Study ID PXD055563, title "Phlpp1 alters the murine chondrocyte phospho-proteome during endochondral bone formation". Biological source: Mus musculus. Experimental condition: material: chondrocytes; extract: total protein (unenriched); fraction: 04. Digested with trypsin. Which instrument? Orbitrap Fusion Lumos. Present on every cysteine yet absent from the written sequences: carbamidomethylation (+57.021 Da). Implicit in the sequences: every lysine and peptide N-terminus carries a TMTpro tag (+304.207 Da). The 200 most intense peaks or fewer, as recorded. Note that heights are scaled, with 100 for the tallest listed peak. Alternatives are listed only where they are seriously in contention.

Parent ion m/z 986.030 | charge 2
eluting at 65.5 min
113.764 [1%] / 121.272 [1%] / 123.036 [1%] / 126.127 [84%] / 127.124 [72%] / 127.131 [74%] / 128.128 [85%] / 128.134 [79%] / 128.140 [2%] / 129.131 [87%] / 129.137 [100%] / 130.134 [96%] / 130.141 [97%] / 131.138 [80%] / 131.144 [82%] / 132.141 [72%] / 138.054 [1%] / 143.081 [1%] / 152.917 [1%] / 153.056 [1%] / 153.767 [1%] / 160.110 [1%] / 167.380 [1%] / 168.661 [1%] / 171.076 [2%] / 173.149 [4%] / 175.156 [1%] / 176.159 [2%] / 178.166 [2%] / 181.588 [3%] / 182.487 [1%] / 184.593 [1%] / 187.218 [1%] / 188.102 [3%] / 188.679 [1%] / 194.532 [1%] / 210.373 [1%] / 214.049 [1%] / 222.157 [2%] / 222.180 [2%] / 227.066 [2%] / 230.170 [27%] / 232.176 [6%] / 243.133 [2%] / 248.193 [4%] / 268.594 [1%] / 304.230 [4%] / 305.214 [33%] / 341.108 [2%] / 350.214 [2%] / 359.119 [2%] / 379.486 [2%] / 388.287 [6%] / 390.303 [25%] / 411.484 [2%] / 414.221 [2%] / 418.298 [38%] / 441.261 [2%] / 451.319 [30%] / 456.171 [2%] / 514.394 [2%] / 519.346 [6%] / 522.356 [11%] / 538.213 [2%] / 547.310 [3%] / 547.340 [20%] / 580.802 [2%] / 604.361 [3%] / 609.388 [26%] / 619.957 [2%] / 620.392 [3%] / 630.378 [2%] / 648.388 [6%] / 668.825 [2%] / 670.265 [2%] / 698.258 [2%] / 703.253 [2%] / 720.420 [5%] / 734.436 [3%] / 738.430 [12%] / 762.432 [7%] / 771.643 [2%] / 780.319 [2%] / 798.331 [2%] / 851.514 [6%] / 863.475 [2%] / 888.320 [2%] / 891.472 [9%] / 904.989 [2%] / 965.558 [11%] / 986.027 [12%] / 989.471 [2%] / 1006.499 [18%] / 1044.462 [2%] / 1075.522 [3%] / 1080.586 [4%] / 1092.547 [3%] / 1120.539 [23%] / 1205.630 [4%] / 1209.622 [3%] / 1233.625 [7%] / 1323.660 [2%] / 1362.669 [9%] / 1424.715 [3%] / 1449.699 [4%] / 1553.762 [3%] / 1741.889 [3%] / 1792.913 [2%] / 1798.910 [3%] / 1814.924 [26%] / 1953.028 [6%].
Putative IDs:
#1 IETNEN[+0.9840]NLESAK [very high]
Monoisotopic mass: 1970.0453 Da; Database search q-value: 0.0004; Observed mass: 1970.045 Da; Stretches of unproven order: none
Ions assigned:
  126.127 reporter
  127.124 reporter
  127.131 reporter
  128.128 reporter
  128.134 reporter
  128.140 reporter
  129.131 reporter
  129.137 reporter
  130.134 reporter
  130.141 reporter
  131.138 reporter
  131.144 reporter
  132.141 reporter
  243.133 int LE
  305.214 cleaved tag
  341.108 int NEN[+0.9840]-H2O
  359.119 int NEN[+0.9840]
  390.303 a1
  418.298 b1
  451.319 y1
  519.346 a2
  522.356 y2
  547.340 b2
  609.388 y3
  620.392 a3
  630.378 b3-H2O
  648.388 b3
  720.420 y4-H2O
  734.436 a4
  738.430 y4
  762.432 b4
  851.514 y5
  863.475 a5
  891.472 b5
  965.558 y6
  986.027 parent++
  989.471 b6-NH3
  1006.499 b6
  1080.586 y7
  1092.547 a7
  1120.539 b7
  1205.630 a8
  1209.622 y8
  1233.625 b8
  1323.660 y9
  1362.669 b9
  1424.715 y10
  1449.699 b10
  1553.762 y11